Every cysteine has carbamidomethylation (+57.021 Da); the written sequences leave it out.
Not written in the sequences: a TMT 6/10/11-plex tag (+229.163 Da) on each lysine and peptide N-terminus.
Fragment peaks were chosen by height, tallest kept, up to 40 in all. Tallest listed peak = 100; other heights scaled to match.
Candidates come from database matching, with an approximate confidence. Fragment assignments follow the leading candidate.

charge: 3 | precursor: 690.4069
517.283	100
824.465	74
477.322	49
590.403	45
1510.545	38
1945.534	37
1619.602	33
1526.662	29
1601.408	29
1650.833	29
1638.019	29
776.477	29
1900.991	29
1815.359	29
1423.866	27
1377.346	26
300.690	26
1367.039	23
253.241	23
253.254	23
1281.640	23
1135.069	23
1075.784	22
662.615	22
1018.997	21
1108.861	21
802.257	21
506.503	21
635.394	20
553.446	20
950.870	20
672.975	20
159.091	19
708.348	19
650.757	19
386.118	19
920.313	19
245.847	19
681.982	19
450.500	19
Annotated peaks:
477.322	y2 +TK
590.403	y3 +L
776.477	y4 +W
517.283	b3 +DAT
824.465	b6 +PPL
159.091	immonium W
Matches:
1. DATPPLLENLWLTK: 0.90
Modified residues: only the fixed ones
Molecular formula: C91[13C]8H159N19[15N]2O26
Monoisotopic mass: 2068.1974 Da
Bond coverage: 5 of 13
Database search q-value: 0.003
Measured neutral mass: 2068.199 Da
Order not fixed by the main ion series: D1-T3, P4-L6, L7-L10, T13-K14

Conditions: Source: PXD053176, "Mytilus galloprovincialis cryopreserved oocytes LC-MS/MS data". Sample: Mytilus galloprovincialis. Experimental condition: material: oocytes; multiplexed conditions: seawater control, DMSO 1.5 M, ethylene glycol 1.5 M, each cryoprotectant with flash freezing or monitored slow freezing; fraction: 6. Proteins were cut into peptides with trypsin. Instrument = LTQ Orbitrap Elite.